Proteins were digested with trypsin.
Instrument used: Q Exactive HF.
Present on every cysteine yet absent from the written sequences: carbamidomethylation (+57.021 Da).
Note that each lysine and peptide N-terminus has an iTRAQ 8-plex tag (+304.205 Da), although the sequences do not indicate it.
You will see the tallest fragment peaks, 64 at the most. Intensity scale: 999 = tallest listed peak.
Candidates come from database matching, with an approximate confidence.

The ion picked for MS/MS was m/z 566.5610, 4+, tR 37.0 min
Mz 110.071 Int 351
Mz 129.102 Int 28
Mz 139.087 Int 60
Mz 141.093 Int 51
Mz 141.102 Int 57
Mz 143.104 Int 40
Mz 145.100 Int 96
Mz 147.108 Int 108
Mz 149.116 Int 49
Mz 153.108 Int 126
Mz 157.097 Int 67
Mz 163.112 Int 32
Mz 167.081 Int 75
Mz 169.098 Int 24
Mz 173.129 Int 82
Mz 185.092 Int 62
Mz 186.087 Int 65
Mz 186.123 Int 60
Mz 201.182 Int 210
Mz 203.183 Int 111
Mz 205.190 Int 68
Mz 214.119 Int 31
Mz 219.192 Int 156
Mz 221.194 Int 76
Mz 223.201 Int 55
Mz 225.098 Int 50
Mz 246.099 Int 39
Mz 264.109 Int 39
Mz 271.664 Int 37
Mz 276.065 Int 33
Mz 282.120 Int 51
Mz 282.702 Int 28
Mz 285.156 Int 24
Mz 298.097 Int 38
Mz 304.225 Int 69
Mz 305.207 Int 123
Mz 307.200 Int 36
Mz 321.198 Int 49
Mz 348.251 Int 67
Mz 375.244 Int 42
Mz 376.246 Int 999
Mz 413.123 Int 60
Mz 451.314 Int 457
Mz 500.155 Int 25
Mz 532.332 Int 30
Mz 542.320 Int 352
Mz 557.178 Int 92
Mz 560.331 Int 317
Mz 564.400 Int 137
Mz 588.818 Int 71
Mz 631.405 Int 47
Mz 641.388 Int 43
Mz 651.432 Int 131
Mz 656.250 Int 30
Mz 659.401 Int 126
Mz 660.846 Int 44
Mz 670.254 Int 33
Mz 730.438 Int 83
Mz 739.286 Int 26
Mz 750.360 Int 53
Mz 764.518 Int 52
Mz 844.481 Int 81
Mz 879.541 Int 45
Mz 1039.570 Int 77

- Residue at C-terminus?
  K, lysine.

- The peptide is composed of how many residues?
  It contains 16 residues.

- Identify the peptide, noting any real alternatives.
  * APSVANVGSHCDLSLK: 0.99

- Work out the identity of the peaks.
  - 110.07: imm. H
- 129.10: int. VG-CO
- 157.10: int. VG
- 167.08: int. PS-H2O
- 185.09: int. PS
- 186.09: int. AN
- 186.12: int. NV-CO
- 214.12: int. NV
- 225.10: int. SH
- 264.11: int. GSH-H2O
- 276.07: int. CD
- 282.12: int. GSH
- 282.70: y2²⁺
- 285.16: int. VAN
- 298.10: int. HC
- 348.25: a1
- 376.25: b1
- 413.12: int. HCD
- 451.31: y1
- 500.16: int. SHCD
- 532.33: a3
- 542.32: b3-H2O
- 560.33: b3
- 564.40: y2
- 588.82: y7²⁺
- 631.41: a4
- 641.39: b4-H2O
- 651.43: y3
- 659.40: b4
- 660.85: y9²⁺
- 730.44: b5
- 750.36: b12²⁺
- 764.52: y4
- 844.48: b6
- 879.54: y5
- 1039.57: y6

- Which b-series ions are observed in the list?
  b1, b3, b4, b5, b6 and b12.

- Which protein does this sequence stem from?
  Filamin A (FLNA, A0A452E7C9), residues 2150 to 2165.

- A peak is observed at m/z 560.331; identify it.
  The peak at m/z 560.331 is the ion b3, which here means the first 3 residues (APS), charge 1+.